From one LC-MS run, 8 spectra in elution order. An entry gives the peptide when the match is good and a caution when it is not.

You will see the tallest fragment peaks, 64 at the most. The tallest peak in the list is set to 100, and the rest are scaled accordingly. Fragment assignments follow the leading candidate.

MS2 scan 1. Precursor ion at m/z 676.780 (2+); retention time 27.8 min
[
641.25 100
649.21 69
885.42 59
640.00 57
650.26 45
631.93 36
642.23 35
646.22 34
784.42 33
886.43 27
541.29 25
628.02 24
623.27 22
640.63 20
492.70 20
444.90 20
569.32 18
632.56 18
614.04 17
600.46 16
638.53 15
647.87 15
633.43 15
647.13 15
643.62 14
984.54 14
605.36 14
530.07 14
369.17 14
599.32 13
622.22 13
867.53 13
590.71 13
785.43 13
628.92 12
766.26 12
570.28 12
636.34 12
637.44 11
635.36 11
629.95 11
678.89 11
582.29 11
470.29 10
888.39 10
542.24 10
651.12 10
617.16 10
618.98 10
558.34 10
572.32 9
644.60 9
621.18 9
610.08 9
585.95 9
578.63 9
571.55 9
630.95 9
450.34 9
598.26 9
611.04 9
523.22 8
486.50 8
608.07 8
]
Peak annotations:
ion	m/z
b4	369.17
b5-H2O	450.34
y4	470.29
y5	541.29
y5 13C	542.24
b6	569.32
y6	784.42
y6 13C	785.43
y7	885.42
y7 13C	886.43
y8	984.54
Best candidate: [-17.0265]-QAGEVTY[+79.9663]ADAHK
Chance of being right: 95%
Elemental formula: C55H82N15O23P
Order not shown by the fragments: Q1-E4, D9-K12

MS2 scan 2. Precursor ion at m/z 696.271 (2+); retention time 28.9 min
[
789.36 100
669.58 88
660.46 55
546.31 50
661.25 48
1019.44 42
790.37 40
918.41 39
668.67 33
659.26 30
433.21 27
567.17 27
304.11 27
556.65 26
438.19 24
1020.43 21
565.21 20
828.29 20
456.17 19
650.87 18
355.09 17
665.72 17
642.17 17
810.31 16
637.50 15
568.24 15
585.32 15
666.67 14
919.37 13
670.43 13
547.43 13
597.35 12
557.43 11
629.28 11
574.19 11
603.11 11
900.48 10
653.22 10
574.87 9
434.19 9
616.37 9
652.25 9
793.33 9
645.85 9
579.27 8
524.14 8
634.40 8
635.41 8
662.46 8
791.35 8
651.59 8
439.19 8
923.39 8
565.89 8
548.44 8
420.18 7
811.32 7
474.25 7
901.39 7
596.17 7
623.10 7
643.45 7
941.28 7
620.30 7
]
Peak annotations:
ion	m/z
y2	304.11
b3-H2O	355.09
y3	433.21
y3 13C	434.19
b4-H2O	456.17
b4	474.25
y4	546.31
y4 13C	547.43
b5-H2O	585.32
b5	603.11
y5	789.36
y5 13C	790.37
b6-H2O	828.29
y6	918.41
y6 13C	919.37
b7-H2O	941.28
y7	1019.44
y7 13C	1020.43
Best candidate: EDQTEY[+79.9663]LEER
Chance of being right: 99%
Elemental formula: C54H83N14O27P
Order not shown by the fragments: E1-Q3, E9-R10

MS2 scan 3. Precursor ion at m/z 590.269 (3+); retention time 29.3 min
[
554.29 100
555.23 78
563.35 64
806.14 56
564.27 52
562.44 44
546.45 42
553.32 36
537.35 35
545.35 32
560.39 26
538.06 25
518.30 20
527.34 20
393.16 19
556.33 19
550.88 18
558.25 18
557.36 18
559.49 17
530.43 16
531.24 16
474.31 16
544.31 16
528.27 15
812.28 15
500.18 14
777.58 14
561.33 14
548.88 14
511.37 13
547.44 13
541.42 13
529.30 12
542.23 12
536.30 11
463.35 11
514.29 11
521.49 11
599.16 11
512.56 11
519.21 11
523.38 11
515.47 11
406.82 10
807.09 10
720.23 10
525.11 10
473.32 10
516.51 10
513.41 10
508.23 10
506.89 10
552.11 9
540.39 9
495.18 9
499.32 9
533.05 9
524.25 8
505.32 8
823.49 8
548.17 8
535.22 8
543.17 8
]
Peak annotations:
ion	m/z
y8++	463.35
y4	474.31
y10++	563.35
y13++	777.58
y14++	806.14
y7 or b15++	812.28
Best candidate: ASGNY[+79.9663]ATVISHNPETK
Chance of being right: 70%
Alternatives: ASGNYAT[+79.9663]VISHNPETK 25%
Localization is not certain.
Taxon: Homo sapiens

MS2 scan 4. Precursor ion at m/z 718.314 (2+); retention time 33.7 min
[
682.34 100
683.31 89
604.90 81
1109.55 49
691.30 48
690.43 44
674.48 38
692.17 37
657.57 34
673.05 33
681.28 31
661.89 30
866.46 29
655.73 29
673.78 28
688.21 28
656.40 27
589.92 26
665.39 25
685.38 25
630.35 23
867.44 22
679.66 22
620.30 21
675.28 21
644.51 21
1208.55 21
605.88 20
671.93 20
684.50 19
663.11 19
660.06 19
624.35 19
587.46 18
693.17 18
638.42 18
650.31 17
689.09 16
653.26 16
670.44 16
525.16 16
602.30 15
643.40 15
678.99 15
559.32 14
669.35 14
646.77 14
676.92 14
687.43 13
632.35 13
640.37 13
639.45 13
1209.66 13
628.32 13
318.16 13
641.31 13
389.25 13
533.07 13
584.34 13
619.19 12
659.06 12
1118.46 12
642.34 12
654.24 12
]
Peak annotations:
ion	m/z
y3	318.16
y4	389.25
y10++	604.90
y11++	661.89
y8	866.46
y9	1109.55
b9	1118.46
y10	1208.55
y10 13C	1209.66
Best candidate: INVY[+79.9663]YNEAAGNK
Chance of being right: 85%
Alternatives: INVYY[+79.9663]NEAAGNK 5%
Localization is not certain.
Elemental formula: C60H91N16O23P
Taxon: Homo sapiens
Order not shown by the fragments: Y5-A8, G10-K12

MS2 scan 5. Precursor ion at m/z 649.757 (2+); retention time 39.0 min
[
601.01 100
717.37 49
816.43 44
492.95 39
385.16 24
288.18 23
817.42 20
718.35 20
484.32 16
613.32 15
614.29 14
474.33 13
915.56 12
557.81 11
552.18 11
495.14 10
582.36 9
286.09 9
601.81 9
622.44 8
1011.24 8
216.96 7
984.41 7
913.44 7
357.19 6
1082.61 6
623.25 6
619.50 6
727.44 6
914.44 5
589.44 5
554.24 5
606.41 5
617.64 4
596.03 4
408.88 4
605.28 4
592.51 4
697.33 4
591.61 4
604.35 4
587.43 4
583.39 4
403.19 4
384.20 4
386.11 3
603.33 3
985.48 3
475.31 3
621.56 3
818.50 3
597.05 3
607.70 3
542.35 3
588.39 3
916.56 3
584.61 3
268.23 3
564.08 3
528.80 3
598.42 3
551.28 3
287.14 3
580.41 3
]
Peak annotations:
ion	m/z
b3-H3PO4	286.09
y2	288.18
b3	384.20
b4-H3PO4	385.16
b4-H3PO4 13C	386.11
y3	403.19
y4	474.33
y4 13C	475.31
b5-H3PO4	484.32
y8-H3PO4++	492.95
b5	582.36
b5 13C	583.39
p-H3PO4++	601.01
y5	717.37
y5 13C	718.35
b6-H3PO4	727.44
y6	816.43
y6 13C	817.42
b8-H3PO4	913.44
y7	915.56
y7 13C	916.56
y8-H3PO4	984.41
y8-H3PO4 13C	985.48
b8	1011.24
y8	1082.61
Best candidate: SES[+79.9663]VVY[+79.9663]ADIR
Chance of being right: 98%
Elemental formula: C49H81N13O24P2
Taxon: Homo sapiens
Order not shown by the fragments: S1-E2, I9-R10

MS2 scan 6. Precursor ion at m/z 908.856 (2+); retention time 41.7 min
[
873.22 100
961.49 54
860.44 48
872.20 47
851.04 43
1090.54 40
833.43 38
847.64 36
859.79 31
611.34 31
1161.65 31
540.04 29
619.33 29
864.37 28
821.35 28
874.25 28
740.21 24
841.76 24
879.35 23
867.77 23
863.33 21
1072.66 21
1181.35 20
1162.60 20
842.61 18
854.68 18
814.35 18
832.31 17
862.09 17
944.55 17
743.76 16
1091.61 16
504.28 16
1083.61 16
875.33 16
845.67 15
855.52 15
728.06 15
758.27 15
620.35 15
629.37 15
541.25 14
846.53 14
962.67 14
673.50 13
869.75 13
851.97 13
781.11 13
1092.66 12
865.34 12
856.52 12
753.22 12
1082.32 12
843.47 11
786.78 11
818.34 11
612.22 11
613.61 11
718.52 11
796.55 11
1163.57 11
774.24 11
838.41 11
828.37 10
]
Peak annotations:
ion	m/z
y4	504.28
y5	619.33
y5 13C	620.35
b6-H3PO4	629.37
b7-H3PO4	758.27
p-H3PO4++	859.79
b8-H3PO4	873.22
b8-H3PO4 13C	874.25
y8	961.49
y8 13C	962.67
y9	1090.54
y9 13C	1091.61
y10	1161.65
y10 13C	1162.60
b10-NH3	1181.35
Best candidate: ETES[+79.9663]EAEDNLDDLEK
Chance of being right: 45%
Alternatives: ET[+79.9663]ESEAEDNLDDLEK 45%
Localization is not certain.
Taxon: Homo sapiens

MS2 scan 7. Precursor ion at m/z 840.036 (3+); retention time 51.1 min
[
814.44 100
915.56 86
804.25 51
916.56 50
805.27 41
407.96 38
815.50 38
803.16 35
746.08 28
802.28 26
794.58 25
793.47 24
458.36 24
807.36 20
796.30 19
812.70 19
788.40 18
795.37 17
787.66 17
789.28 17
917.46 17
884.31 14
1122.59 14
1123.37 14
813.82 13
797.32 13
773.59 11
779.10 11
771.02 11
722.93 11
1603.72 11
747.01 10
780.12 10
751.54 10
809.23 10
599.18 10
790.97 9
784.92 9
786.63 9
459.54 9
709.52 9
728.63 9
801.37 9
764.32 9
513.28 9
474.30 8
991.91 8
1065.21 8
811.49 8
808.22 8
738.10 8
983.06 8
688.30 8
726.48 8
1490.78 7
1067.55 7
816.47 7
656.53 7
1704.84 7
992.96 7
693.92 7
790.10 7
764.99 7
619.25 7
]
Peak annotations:
ion	m/z
y6++	407.96
y7++	458.36
y4	474.30
b13++	688.30
b14++	746.08
b15-H2O++	793.47
b15++	802.28
y6	814.44
y6 13C	815.50
y15++	884.31
y7	915.56
y7 13C	916.56
y18++	991.91
y19++	1065.21
y20++	1122.59
b14	1490.78
b15	1603.72
b16	1704.84
Best candidate: LC[+58.0055]DFGSASHVADNDITPY[+79.9663]LVSR
Chance of being right: 85%
Alternatives: LC[+58.0055]DFGSASHVADNDITPYLVS[+79.9663]R 5%
Localization is not certain.
Taxon: Homo sapiens

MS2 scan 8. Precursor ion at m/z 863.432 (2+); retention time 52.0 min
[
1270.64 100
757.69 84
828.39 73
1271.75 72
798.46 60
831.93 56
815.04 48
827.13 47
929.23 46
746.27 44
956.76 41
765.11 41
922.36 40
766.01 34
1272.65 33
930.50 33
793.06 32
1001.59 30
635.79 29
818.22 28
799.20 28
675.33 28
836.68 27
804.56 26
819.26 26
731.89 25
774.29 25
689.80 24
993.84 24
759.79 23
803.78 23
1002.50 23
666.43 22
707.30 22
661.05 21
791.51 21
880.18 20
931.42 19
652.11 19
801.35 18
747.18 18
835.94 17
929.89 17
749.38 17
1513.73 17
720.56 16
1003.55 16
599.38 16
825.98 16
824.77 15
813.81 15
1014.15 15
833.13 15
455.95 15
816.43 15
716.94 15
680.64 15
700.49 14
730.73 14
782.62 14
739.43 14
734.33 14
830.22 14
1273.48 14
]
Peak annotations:
ion	m/z
y12++	635.79
y5	675.33
y13++	700.49
y6	746.27
y6 13C	747.18
y14++	757.69
y8	930.50
y8 13C	931.42
y9	1001.59
y9 13C	1002.50
y12	1270.64
y12 13C	1271.75
y14	1513.73
Best candidate: VINEPTAAALAY[+79.9663]GLDK
Chance of being right: 98%
Elemental formula: C74H121N18O27P
Taxon: Homo sapiens
Order not shown by the fragments: V1-I2, P5-A7, A9-L10, Y12-K16

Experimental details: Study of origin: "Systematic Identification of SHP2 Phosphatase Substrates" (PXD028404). The sample was taken from Homo sapiens. Sample details: strain: HEK293 SHP2 knockout; material: cells; genotype: wild-type SHP2; treatment: EGF; extract: global, PT66 phosphotyrosine antibody and PolyMAC enrichment. enzyme=trypsin. Instrument: LTQ Orbitrap Velos, CID. Low-resolution MS/MS; allow 0.5 m/z on fragment masses.